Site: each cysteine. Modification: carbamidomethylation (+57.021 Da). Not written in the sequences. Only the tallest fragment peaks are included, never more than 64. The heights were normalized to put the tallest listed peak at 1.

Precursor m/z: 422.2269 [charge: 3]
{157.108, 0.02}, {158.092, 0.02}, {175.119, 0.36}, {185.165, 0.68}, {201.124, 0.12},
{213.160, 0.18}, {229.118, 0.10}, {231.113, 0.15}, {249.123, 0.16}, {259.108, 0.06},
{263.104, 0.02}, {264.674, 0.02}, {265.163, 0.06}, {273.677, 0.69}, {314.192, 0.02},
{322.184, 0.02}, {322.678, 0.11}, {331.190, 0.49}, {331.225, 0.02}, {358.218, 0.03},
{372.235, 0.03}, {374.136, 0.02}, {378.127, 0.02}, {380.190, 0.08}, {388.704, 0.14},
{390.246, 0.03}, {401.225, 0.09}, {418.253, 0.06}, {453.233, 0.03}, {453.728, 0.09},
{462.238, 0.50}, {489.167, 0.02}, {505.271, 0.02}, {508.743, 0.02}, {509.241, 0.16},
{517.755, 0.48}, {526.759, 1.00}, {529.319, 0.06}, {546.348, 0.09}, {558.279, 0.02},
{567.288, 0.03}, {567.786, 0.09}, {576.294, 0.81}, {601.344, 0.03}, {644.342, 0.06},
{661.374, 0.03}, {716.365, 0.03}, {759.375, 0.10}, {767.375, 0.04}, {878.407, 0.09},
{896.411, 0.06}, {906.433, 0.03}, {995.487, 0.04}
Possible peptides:
1. IVEFDDKSRR: 0.99
Molecular formula: C54H89N17O18 | Precursor mass error: +1.4 ppm | Explained intensity: 87% | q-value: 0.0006 | Residues the ladder does not order: S8-R9
Ion assignments: 175.119 [y1]; 418.253 [y3]; 546.348 [y4]; 273.677 [y4++]; 661.374 [y5]; 331.190 [y5++]; 388.704 [y6++]; 462.238 [y7++]; 526.759 [y8++]; 576.294 [y9++]; 213.160 [b2]; 157.108 [y1-H2O]; 158.092 [y1-NH3]; 314.192 [y2-NH3]; 401.225 [y3-NH3]; 529.319 [y4-NH3]; 264.674 [y4-H2O++]; 265.163 [y4-NH3++]; 644.342 [y5-NH3]; 322.184 [y5-H2O++]; 322.678 [y5-NH3++]; 759.375 [y6-NH3]; 380.190 [y6-NH3++]; 453.233 [y7-H2O++]; 453.728 [y7-NH3++]; 517.755 [y8-H2O++]; 567.288 [y9-H2O++]; 567.786 [y9-NH3++]; 185.165 [a2]; 201.124 [int. VE-CO]; 229.118 [int. VE]; 263.104 [int. FD]; 372.235 [int. KSR]; 378.127 [int. FDD]

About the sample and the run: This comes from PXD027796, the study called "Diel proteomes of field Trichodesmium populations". Sample details: organism: Trichodesmium; material: colonies of mixed morphology; setting: open ocean surface, subtropical Atlantic; extract: SDS protein extract, tryptic digest. Protease for the digest: trypsin. MS used: Q Exactive HF.